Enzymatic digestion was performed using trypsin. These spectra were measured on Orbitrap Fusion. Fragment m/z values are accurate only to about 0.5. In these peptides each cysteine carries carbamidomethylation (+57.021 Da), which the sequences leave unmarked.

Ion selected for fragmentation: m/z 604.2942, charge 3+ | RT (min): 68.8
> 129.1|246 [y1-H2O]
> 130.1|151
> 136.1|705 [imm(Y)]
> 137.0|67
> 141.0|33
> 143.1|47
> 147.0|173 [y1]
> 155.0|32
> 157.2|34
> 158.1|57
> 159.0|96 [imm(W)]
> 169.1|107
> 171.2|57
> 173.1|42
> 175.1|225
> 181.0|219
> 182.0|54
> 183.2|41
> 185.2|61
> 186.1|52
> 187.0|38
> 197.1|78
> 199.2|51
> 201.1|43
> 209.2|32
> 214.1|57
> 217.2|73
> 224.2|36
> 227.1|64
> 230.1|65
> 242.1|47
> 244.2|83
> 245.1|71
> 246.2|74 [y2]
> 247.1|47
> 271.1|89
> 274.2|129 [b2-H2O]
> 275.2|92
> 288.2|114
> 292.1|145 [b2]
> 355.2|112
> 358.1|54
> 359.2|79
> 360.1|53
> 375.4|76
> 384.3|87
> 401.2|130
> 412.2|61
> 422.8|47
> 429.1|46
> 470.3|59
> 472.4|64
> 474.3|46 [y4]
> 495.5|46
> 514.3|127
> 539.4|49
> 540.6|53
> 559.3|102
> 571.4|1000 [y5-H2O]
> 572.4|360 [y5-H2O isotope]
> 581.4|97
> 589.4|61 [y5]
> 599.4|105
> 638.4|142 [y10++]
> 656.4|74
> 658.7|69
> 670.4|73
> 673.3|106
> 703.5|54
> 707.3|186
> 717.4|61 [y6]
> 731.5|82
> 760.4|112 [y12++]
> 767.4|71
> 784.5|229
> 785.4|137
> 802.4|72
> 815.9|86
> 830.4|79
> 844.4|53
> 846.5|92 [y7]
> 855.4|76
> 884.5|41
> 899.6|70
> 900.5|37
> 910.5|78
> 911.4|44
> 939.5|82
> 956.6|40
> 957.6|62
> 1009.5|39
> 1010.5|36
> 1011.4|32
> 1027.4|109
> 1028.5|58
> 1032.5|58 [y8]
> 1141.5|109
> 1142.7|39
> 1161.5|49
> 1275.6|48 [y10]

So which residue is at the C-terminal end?
K = lysine.

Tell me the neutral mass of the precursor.
That works out to 1809.861 Da: (m/z − 1.00728) × 3.

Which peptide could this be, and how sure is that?
#1 YQLMDQWEKDDLVK, probability 0.99

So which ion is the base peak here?
m/z 571.4 is labelled y5-H2O, which refers to the last 5 residues (DDLVK), charge 1+ after loss of water.

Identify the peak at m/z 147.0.
m/z 147.0 represents y1, namely the last residue (K), charge 1+.